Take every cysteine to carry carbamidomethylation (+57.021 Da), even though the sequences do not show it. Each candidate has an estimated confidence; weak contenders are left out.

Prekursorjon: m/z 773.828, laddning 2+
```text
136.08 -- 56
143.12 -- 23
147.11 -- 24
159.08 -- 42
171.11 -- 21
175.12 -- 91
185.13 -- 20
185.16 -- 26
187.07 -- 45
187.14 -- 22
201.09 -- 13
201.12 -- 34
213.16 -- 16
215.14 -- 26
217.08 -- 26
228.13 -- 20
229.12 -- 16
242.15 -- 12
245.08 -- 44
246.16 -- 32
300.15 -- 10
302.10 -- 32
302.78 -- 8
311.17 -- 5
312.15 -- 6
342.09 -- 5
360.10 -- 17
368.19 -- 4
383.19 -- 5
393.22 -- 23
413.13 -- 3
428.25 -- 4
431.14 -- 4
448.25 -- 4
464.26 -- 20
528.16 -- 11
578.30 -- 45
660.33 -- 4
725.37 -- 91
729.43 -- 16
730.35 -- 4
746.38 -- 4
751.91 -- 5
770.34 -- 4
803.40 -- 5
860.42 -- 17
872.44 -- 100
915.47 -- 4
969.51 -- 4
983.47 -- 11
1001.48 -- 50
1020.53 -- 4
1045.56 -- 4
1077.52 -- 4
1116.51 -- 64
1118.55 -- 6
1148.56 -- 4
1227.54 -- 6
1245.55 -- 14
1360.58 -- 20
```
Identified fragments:
175.12: y1 +R
246.16: y2 +A
393.22: y3 +F
464.26: y4 +A
578.30: y5 +N
725.37: y6 +F
872.44: y7 +F
1001.48: y8 +E
1116.51: y9 +D
1245.55: y10 +E
1360.58: y11 +D
187.07: b2 +GE
302.10: b3 +D
431.14: b4 +E
983.47: y8-H2O
1227.54: y10-H2O
413.13: b4-H2O
528.16: b5-H2O
159.08: a2
217.08: int(ED-CO)
245.08: int(ED)
342.09: int(DED-H2O)
360.10: int(DED)
Interpretation: GEDEDEFFNAFAR
Confidence: 0.99
Mods: none
Formula: C68H91N17O25
Share of listed intensity explained: 63%
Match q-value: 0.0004
Measured neutral mass: 1545.641 Da
Order taken from the database: G1-E2

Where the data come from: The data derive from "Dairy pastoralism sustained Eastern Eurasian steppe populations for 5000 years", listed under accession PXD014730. Experimental condition: organism: Homo sapiens (ancient); material: dental calculus; extract: demineralized, SP3 protein extraction. Enzyme used for proteolysis: trypsin. The experiment used Q Exactive as its mass spectrometer.